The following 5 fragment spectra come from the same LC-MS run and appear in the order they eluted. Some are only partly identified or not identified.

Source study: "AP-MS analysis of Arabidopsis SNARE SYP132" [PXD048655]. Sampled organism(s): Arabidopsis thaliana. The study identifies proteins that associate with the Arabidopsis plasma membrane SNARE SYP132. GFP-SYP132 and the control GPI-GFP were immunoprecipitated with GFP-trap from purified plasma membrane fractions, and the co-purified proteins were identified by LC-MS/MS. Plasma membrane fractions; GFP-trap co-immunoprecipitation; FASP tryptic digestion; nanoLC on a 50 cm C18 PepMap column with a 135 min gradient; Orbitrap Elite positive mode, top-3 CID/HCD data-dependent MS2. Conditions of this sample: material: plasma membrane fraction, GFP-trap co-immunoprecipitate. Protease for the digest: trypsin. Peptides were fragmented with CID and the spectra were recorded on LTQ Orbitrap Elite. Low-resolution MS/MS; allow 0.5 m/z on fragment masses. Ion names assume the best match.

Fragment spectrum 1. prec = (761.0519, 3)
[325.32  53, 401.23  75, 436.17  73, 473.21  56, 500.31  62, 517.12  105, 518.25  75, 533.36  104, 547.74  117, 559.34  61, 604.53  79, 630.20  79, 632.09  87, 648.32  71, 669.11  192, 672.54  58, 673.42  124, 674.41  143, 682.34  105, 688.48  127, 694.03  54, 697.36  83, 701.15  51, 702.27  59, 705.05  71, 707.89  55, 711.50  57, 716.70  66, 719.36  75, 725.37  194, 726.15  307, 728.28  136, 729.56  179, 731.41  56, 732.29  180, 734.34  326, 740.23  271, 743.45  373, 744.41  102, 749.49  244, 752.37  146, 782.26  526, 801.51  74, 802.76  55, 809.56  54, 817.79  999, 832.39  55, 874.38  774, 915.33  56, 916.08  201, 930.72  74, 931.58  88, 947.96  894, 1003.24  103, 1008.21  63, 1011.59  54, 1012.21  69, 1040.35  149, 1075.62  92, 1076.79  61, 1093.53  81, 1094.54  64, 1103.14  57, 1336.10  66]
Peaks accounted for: y14 2+ 817.79, y16 2+ 947.96, y15 2+ 874.38, y13 2+ 782.26, y12 2+ 725.37, y18 2+ 1040.35, y6 673.42, b5-H2O 517.12, b10 or y9-H2O 1075.62, y16 3+ 632.09, y9 1093.53, b6-H2O 630.20, y7 2+ 401.23, b7 719.36, y7 801.51, y8 930.72, b6 648.32, y9 isotope 1094.54, y5 559.34, b7-NH3 702.27, b8 832.39
Possible sequences:
1. SN[Deamidated]GQM[Oxidation]LAINEIYEKNPTTIK | likely
2. SNGQ[Deamidated]M[Oxidation]LAINEIYEKNPTTIK | unlikely
Too few site-determining ions to place the modification firmly.
Observed mass: 2280.134 Da

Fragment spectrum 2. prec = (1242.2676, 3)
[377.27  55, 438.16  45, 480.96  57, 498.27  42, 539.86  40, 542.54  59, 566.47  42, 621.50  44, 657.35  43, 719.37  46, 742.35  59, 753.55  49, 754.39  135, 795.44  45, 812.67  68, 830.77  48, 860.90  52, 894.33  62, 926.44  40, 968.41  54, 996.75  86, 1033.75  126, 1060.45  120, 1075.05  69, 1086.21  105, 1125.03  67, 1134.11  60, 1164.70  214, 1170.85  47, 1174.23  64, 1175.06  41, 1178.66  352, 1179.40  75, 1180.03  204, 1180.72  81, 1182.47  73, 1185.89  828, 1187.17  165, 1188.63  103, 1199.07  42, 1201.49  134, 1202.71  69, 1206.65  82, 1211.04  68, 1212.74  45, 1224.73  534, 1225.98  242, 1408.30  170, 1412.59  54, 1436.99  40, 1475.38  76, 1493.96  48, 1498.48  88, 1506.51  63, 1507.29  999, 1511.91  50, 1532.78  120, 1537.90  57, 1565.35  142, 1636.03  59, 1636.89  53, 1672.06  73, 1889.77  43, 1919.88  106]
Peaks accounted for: -
Possible sequences: no confident match
Observed mass: 3723.781 Da

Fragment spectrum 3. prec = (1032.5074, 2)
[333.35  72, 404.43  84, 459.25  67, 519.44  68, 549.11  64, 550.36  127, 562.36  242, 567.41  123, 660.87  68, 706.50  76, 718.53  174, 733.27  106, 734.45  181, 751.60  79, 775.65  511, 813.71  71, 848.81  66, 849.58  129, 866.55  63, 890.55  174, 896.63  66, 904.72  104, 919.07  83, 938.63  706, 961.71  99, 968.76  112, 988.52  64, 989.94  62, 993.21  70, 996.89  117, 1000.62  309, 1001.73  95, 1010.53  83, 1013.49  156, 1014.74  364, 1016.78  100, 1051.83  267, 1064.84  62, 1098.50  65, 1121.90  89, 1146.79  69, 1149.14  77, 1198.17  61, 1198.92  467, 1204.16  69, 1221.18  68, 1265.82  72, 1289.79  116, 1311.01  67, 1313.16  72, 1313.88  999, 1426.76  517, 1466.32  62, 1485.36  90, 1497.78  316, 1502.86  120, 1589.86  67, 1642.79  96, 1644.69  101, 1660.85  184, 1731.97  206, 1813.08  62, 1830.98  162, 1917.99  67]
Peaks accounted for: y13 1313.88, y10 938.63, y14 1426.76, y9 775.65, y12 1198.92, y15 1497.78, y11 1051.83, y6 562.36, b17 1731.97, b16 1660.85, b7-NH3 734.45, y8 718.53, b18 1830.98, b9 1013.49, b8-NH3 849.58, b5-NH3 550.36, b5 567.41, b14 1502.86, b11 1289.79, b7-H2O 733.27, y16 1644.69, b16-H2O 1642.79, y4 404.43, b7 751.60, y3 333.35, b15 1589.86, b19 1917.99, b8 866.55, b18-H2O 1813.08
Possible sequences:
1. GFTNFALDFLM[Dioxidation]GGVSAAVSK | probable
Formula: C93H142N22O29S | Observed mass: 2063.000 Da

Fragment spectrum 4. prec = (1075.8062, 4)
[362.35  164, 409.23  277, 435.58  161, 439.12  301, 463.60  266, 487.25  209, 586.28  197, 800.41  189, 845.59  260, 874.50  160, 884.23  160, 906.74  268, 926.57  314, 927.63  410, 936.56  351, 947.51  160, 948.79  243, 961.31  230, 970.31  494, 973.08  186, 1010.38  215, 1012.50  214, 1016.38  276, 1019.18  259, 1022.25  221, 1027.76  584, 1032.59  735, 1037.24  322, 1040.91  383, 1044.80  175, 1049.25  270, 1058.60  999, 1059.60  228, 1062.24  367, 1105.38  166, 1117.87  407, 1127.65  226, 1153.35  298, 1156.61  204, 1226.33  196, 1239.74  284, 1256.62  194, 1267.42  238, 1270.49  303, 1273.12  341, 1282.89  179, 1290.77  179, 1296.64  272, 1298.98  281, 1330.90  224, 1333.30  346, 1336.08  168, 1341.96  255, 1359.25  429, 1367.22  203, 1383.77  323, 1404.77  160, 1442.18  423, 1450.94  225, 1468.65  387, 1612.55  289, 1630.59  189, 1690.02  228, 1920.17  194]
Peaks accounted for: -
Possible sequences: none found
Observed mass: 4299.196 Da

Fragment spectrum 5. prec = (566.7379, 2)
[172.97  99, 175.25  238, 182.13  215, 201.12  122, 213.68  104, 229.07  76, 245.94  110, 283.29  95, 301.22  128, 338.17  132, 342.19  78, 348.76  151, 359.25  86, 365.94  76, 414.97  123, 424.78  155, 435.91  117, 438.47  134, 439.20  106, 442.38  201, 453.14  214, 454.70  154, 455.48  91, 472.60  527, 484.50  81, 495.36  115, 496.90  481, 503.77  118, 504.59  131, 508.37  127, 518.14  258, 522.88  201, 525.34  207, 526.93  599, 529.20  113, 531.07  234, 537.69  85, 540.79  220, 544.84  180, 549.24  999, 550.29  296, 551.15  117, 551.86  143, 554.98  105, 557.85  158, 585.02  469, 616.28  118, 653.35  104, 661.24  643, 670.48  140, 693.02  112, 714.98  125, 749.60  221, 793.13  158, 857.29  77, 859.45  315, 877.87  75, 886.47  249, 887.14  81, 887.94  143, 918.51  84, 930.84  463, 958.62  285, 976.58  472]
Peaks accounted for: -
Possible sequences: no reliable match
Observed mass: 1131.461 Da